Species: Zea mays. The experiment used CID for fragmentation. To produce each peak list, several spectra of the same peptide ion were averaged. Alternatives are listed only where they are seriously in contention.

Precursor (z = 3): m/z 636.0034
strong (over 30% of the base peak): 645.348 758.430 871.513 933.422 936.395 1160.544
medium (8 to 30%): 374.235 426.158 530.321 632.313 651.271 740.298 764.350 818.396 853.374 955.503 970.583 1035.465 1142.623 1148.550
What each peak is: 374.235 y3; 426.158 b3; 530.321 y5; 645.348 y6; 651.271 b5; 758.430 y7; 764.350 b6; 871.513 y8; 936.395 b8; 970.583 y9; 1035.465 b9; 1142.623 y11; 1148.550 b10
Potential peptides: {"FYDPQLGDVLIDGVNLK": "99%"}
Modified residues: none | Molecular formula: C88H136N20O27 | Theoretical neutral mass: 1904.9884 Da | Intensity explained: 73%